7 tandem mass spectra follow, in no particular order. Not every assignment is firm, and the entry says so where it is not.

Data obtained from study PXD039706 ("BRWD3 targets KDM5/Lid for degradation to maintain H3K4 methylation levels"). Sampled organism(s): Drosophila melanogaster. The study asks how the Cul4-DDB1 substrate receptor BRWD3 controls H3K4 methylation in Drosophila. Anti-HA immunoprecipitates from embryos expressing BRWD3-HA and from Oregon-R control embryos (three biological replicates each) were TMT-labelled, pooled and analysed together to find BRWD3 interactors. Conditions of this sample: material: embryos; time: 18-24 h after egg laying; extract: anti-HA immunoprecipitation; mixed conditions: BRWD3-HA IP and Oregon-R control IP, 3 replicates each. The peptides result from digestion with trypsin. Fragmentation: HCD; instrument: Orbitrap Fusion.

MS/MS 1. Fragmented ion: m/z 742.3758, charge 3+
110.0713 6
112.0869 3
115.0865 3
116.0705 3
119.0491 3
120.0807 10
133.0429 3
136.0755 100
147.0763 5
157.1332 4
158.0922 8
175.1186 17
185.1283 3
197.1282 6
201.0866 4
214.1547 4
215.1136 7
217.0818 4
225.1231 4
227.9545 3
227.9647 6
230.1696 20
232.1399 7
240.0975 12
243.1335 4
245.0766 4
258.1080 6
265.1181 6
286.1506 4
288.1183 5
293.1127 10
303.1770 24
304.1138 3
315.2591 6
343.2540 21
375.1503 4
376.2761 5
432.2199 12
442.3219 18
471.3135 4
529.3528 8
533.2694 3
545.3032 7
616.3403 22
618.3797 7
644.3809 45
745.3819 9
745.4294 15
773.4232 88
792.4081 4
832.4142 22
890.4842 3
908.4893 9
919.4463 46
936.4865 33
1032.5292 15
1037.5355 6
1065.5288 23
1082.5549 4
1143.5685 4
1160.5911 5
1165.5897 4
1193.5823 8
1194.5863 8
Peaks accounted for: R-NH3 immonium = 112.0869 | Y immonium = 136.0755 | int. AL-CO = 157.1332 | y1-NH3 = 158.0922 | y1 = 175.1186 | int. AL = 185.1283 | int. EA = 201.0866 | y2-NH3 = 215.1136 | int. SE = 217.0818 | int. LE-H2O = 225.1231 | tag ion = 230.1696 | y2 = 232.1399 | int. EQ-H2O = 240.0975 | int. LE = 243.1335 | int. DE = 245.0766 | int. EQ = 258.1080 | int. EY-CO = 265.1181 | y3-NH3 = 286.1506 | int. SEA = 288.1183 | int. EY = 293.1127 | y3 = 303.1770 | int. SSE = 304.1138 | a1 = 315.2591 | b1 = 343.2540 | int. SSEA = 375.1503 | y4 = 432.2199 | b2 = 442.3219 | b3 = 529.3528 | y5 = 545.3032 | y6 = 616.3403 | b4 = 644.3809 | y7 = 745.3819 | a5 = 745.4294 | b5 = 773.4232 | y8 = 832.4142 | a6 = 908.4893 | y9 = 919.4463 | b6 = 936.4865 | y10 = 1032.5292 | a7 = 1037.5355 | b7 = 1065.5288 | y11-NH3 = 1143.5685 | y11 = 1160.5911 | a8 = 1165.5897 | b8 = 1193.5823 | b8 iso1 = 1194.5863
Peptide: [TMT6plex]-LVSDEYEQLSSEALEAGR, probability 0.99
Modified residues: a TMT 6/10/11-plex tag on the N-terminus
Bond coverage: 17 of 17
Protein: Large ribosomal subunit protein uL16 (RpL10, O61231)
Observed mass: 2224.106 Da
Specificity: one end was not made by the enzyme

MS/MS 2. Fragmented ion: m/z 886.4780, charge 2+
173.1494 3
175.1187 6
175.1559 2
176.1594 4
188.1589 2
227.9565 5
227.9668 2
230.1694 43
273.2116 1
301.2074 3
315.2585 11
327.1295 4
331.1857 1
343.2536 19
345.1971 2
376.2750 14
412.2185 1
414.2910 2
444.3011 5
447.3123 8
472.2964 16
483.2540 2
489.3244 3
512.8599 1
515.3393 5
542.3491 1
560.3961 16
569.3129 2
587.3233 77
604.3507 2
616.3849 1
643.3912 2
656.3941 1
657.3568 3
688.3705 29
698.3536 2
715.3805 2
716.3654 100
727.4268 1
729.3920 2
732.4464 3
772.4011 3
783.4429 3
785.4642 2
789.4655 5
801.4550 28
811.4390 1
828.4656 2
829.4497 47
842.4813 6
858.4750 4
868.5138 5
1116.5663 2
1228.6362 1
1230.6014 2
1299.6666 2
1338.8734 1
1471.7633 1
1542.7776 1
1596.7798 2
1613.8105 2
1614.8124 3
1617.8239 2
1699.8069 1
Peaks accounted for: y1 = 175.1187 | tag ion = 230.1694 | a1 = 273.2116 | b1 = 301.2074 | b2 = 414.2910 | b3 = 542.3491 | y6 = 643.3912 | b4 = 656.3941 | b5 = 727.4268 | y7-H2O = 811.4390 | y7 = 829.4497 | y10 = 1116.5663 | b9 = 1228.6362 | y11 = 1230.6014 | b10 = 1299.6666 | y13 = 1471.7633
Peptide: [TMT6plex]-ALQNAESE[Carbamidomethyl]VAALNR, probability 0.30; [TMT6plex]-ALQNAE[Carbamidomethyl]SEVAALNR, probability 0.05
Observed mass: 1770.941 Da

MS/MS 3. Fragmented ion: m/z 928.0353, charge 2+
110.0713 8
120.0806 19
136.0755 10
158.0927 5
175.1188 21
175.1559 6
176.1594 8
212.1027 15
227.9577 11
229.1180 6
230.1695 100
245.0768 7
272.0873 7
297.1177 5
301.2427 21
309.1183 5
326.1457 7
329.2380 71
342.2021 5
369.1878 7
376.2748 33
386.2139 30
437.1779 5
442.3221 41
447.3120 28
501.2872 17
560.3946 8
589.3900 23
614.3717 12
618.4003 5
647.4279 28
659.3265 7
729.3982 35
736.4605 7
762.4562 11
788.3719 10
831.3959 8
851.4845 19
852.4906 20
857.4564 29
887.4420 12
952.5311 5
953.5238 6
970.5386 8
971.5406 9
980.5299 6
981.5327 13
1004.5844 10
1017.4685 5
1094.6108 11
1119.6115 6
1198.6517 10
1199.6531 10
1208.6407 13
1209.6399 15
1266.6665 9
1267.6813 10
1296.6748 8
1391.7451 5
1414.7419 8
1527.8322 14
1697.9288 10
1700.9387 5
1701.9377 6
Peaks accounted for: F immonium = 120.0806 | tag ion = 230.1695 | a1 = 301.2427 | b1 = 329.2380 | y1 = 376.2748 | b2 = 442.3221 | y2 = 447.3120 | y3 = 560.3946 | b3 = 589.3900 | y4 = 647.4279 | b4 = 736.4605 | y5 = 762.4562 | b5 = 851.4845 | b5 iso1 = 852.4906 | a6 = 952.5311 | b6 = 980.5299 | y7 = 1004.5844 | y8 = 1119.6115 | b8 = 1208.6407 | b8 iso1 = 1209.6399 | y9 = 1266.6665
Peptide: [TMT6plex]-VLFFDELDSIAK[TMT6plex], probability 0.99
Modified residues: a TMT 6/10/11-plex tag on the N-terminus and a TMT 6/10/11-plex tag on K12
Bond coverage: 11 of 11
Observed mass: 1854.056 Da
Specificity: one end was not made by the enzyme

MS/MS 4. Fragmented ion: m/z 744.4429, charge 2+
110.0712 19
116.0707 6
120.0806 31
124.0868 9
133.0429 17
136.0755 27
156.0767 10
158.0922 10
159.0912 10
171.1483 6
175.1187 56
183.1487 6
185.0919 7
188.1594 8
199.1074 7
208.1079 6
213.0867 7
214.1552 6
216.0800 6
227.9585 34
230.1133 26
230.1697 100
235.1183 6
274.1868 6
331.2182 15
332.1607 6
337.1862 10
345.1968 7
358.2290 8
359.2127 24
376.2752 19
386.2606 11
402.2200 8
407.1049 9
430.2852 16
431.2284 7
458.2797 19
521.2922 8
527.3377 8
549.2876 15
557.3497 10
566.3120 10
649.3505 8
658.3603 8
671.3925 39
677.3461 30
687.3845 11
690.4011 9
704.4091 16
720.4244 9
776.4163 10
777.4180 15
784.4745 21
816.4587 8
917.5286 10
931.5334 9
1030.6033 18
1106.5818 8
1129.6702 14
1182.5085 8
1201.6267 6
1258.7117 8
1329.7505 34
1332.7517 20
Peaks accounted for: F immonium = 120.0806 | y1-NH3 = 158.0922 | y1 = 175.1187 | tag ion = 230.1697 | y2 = 274.1868 | a1 = 331.2182 | int. PSF = 332.1607 | b1 = 359.2127 | a2 = 430.2852 | int. PSFV = 431.2284 | b2 = 458.2797 | b3 = 557.3497 | b4 = 671.3925 | y6-NH3 = 687.3845 | y6 = 704.4091 | b5 = 784.4745 | y8 = 931.5334 | y9 = 1030.6033 | y10 = 1129.6702
Peptide: [TMT6plex]-Q[Deamidated]VVNIPSFVVR, probability 0.99
Modified residues: a TMT 6/10/11-plex tag on the N-terminus and deamidation on Q1
Bond coverage: 7 of 10
Protein: Small ribosomal subunit protein uS4 (RpS9, P55935)
Observed mass: 1486.871 Da

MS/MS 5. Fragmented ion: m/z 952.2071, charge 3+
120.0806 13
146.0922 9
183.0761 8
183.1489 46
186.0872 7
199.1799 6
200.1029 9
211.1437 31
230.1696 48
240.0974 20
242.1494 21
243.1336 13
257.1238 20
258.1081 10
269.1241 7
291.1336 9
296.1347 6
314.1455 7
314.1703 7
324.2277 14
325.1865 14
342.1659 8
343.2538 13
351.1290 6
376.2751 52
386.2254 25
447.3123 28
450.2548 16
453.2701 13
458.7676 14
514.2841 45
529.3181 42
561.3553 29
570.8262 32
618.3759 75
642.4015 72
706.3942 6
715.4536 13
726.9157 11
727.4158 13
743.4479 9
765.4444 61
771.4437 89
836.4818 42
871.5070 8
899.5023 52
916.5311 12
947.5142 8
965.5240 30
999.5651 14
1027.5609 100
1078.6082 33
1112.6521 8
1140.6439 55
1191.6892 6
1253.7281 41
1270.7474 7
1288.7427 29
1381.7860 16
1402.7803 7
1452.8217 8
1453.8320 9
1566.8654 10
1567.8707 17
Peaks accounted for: F immonium = 120.0806 | int. PI-CO = 183.1489 | int. AN = 186.0872 | int. QA = 200.1029 | int. PI = 211.1437 | tag ion = 230.1696 | int. EQ-H2O = 240.0974 | int. QL = 242.1494 | int. EL = 243.1336 | int. QQ = 257.1238 | int. EQ = 258.1081 | int. QAN = 314.1455 | int. LEA = 314.1703 | int. PIL = 324.2277 | int. NPI = 325.1865 | b1 = 343.2538 | y1 = 376.2751 | y2 = 447.3123 | int. PILE = 453.2701 | b3 = 529.3181 | y3 = 561.3553 | y4 = 618.3759 | b4 = 642.4015 | a5 = 743.4479 | y5 = 765.4444 | b5 = 771.4437 | y6 = 836.4818 | a6 = 871.5070 | b6 = 899.5023 | y7-H2O = 947.5142 | y7 = 965.5240 | a7 = 999.5651 | b7 = 1027.5609 | y8 = 1078.6082 | a8 = 1112.6521 | b8 = 1140.6439 | y9 = 1191.6892 | b9 = 1253.7281 | y10 = 1288.7427 | b10 = 1381.7860 | y11 = 1402.7803 | b11 = 1452.8217 | b11 iso1 = 1453.8320 | b12 = 1566.8654 | b12 iso1 = 1567.8707
Peptide: [TMT6plex]-IGELEQQLLQANPILEAFGNAK[TMT6plex], probability 0.99
Modified residues: a TMT 6/10/11-plex tag on the N-terminus and a TMT 6/10/11-plex tag on K22
Bond coverage: 20 of 21
Protein: LP03737p1 (zip-RC, J7JVR0)
Observed mass: 2853.599 Da
Specificity: one end was not made by the enzyme

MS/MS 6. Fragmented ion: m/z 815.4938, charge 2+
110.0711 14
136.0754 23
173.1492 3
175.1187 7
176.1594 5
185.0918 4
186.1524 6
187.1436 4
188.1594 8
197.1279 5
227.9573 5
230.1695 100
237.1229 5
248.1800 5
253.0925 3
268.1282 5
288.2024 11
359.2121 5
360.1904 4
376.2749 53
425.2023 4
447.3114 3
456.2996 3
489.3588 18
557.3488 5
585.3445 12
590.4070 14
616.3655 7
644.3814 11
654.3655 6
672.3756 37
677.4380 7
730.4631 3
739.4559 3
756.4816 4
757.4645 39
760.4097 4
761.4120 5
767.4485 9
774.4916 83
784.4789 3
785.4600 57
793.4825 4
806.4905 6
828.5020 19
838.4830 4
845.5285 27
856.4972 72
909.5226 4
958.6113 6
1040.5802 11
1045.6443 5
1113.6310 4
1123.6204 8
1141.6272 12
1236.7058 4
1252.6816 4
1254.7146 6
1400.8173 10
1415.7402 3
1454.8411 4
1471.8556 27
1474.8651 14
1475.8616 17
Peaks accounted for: int. PS = 185.0918 | tag ion = 230.1695 | b1 = 359.2121 | y1 = 376.2749 | y2 = 489.3588 | y3 = 590.4070 | a4 = 644.3814 | b4-H2O = 654.3655 | b4 = 672.3756 | y4 = 677.4380 | y5-H2O = 756.4816 | y5-NH3 = 757.4645 | b5-H2O = 767.4485 | y5 = 774.4916 | b5 = 785.4600 | prec-H2O²⁺ = 806.4905 | y6-NH3 = 828.5020 | b6-H2O = 838.4830 | y6 = 845.5285 | b6 = 856.4972 | y7 = 958.6113 | b8 = 1040.5802 | a9 = 1113.6310 | b9-H2O = 1123.6204 | b9 = 1141.6272 | b10-H2O = 1236.7058 | b10 = 1254.7146
Peptide: [TMT6plex]-EIT[Formyl]ALAPSTIK[TMT6plex], probability 0.85
Modified residues: a TMT 6/10/11-plex tag on the N-terminus, formylation on T3 and a TMT 6/10/11-plex tag on K11
Bond coverage: 8 of 10
Observed mass: 1628.973 Da

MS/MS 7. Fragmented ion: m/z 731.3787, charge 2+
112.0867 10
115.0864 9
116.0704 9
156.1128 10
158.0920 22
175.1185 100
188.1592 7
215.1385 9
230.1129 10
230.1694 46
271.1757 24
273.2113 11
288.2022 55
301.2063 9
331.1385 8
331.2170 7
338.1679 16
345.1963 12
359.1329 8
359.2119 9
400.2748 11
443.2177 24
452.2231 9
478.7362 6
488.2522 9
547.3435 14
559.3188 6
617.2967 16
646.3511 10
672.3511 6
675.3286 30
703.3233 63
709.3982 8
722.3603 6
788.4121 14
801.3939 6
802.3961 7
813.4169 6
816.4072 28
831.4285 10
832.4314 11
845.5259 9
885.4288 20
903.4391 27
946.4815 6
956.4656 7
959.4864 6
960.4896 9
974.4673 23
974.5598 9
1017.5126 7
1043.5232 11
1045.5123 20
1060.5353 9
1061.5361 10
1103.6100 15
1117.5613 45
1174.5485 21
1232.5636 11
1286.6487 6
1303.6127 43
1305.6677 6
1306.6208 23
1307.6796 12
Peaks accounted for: R-NH3 immonium = 112.0867 | y1-NH3 = 158.0920 | y1 = 175.1185 | int. SAA = 230.1129 | tag ion = 230.1694 | y2-NH3 = 271.1757 | y2 = 288.2022 | b1 = 345.1963 | int. GN[Ammonia-loss]GF = 359.1329 | y5 = 559.3188 | y6 = 646.3511 | a5 = 675.3286 | b5 = 703.3233 | a6 = 788.4121 | b6 = 816.4072 | b7-H2O = 885.4288 | b7 = 903.4391 | a8 = 946.4815 | b8-H2O = 956.4656 | b8 = 974.4673 | a9 = 1017.5126 | b9 = 1045.5123 | y10 = 1060.5353 | y10 iso1 = 1061.5361 | y11 = 1117.5613 | b10 = 1174.5485
Peptide: [TMT6plex]-DGN[Ammonia-loss]GFISAAELR, probability 0.65
Observed mass: 1460.743 Da